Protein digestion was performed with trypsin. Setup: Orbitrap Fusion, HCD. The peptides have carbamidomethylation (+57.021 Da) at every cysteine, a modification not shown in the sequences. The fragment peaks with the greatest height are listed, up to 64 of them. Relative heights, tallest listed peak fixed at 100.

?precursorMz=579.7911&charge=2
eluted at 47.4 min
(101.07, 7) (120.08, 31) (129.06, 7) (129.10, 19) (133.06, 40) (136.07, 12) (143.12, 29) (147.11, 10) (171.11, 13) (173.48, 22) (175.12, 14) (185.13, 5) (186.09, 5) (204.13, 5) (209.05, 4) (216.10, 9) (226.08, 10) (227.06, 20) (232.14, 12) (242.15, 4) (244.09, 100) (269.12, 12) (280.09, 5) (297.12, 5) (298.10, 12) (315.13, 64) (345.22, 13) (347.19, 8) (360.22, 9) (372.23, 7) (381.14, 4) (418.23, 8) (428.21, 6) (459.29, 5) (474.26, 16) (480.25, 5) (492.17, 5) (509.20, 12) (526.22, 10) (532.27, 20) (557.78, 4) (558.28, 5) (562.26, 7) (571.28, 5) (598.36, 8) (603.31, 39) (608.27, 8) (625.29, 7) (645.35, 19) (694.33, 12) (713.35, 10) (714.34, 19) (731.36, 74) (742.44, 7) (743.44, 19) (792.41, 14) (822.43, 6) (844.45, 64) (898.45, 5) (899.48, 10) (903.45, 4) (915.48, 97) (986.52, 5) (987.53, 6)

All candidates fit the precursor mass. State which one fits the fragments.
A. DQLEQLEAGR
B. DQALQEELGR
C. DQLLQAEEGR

Option: B; peptide: DQALQEELGR.

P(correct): 99%
Matched peaks: 101.07: immonium Q, 143.12: internal LG-CO, 171.11: internal LG, 175.12: y(1), 185.13: internal AL, 216.10: a(2), 226.08: b(2)-H2O, 227.06: b(2)-NH3, 232.14: y(2), 242.15: internal LQ, 244.09: b(2), 297.12: b(3)-H2O, 298.10: b(3)-NH3, 315.13: b(3), 345.22: y(3), 428.21: b(4), 474.26: y(4), 571.28: precursor-NH3²⁺, 603.31: y(5), 713.35: y(6)-H2O, 714.34: y(6)-NH3, 731.36: y(6), 844.45: y(7), 898.45: y(8)-NH3, 915.48: y(8)